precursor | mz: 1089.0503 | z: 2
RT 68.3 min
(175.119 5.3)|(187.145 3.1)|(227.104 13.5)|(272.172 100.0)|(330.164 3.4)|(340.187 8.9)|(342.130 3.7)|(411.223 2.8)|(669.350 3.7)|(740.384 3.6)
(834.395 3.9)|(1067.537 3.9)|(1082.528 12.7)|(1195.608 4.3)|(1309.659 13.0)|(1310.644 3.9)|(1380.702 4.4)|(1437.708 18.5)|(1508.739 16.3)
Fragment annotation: 175.119 y(1), 187.145 a(2), 227.104 internal-PE, 272.172 y(2), 330.164 b(3), 340.187 internal-PEL, 342.130 internal-DPE, 411.223 internal-PELA, 669.350 b(6), 740.384 b(7), 834.395 y(7), 1082.528 y(9), 1195.608 y(10), 1309.659 y(11), 1380.702 y(12), 1437.708 y(13), 1508.739 y(14)
Potential peptides: {"TLDPELAGANITFAQTFDPR": "secure"}
Mods: none
Chemical formula: C97H149N25O32
Theoretical neutral mass: 2176.0800 Da
Matched intensity: 97%
Bonds covered: 10 of 19
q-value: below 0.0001
Protein: Hypothetical ABC transporter, periplasmic binding protein (BruAb2_0896, Q577A1)
Species: Brucella abortus
Residues the ladder does not order: T1-D3, P4-L6, T12-F13, A14-D18

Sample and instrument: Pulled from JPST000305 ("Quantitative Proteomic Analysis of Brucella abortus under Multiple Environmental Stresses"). The origin of the sample is Brucella abortus. Recorded for this sample: strain: 104-M; material: cells. The peptides come from proteins digested with trypsin. The instrument was Q Exactive.